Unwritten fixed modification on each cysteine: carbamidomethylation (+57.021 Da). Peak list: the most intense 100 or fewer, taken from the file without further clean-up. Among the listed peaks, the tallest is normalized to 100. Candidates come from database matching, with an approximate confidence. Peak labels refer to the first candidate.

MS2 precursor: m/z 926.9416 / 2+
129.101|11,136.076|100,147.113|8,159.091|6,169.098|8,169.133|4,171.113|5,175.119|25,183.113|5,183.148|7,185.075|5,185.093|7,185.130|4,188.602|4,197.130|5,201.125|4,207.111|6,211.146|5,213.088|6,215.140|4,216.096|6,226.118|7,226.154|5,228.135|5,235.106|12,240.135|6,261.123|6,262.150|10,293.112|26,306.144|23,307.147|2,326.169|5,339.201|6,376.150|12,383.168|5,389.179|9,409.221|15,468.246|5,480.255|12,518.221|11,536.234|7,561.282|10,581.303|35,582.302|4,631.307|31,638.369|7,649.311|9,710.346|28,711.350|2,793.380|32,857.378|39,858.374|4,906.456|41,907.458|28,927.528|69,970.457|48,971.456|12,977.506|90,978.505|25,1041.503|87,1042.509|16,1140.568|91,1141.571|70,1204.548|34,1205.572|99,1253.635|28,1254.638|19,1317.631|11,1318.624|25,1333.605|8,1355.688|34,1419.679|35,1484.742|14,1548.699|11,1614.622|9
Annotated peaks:
175.119,y1
262.150,y2
409.221,y3
480.255,y4
581.303,y5
710.346,y6
857.378,y7
970.457,y8
1041.503,y9
306.144,b3
536.234,b5
649.311,b6
793.380,y7-CH4SO
977.506,y9-CH4SO
1140.568,y10-CH4SO
518.221,b5-H2O
631.307,b6-H2O
185.130,internal-AL
197.130,internal-TL-H2O
207.111,internal-AY-CO
215.140,internal-TL
235.106,internal-AY
293.112,internal-YE
136.076,Y immonium
307.147,b3 13C
582.302,y5 13C
711.350,y6 13C
858.374,y7 13C
971.456,y8 13C
978.505,y9-CH4SO 13C
1042.509,y9 13C
1141.571,y10-CH4SO 13C
Call: AAYETLYALM(+15.99)ETAFSR
P(correct): 99%
PTMs: oxidation on M10
Monoisotopic mass: 1851.8713 Da
Bond coverage: 12 of 15
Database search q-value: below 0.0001
Species: Sordaria macrospora
Order taken from the database: A1-Y3, E4-T5

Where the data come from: Species of origin: Sordaria macrospora. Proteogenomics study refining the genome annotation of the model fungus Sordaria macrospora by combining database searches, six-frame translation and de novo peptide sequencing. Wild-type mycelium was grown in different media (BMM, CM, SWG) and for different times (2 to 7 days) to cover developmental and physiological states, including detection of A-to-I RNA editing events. Recorded for this sample: strain: R19027 (wild type); genotype: wild type; genome: PRJNA391581; material: mycelium; time: 7 days; medium: BMM liquid medium; method: trypsin digestion, pH 8. The sample was digested using trypsin.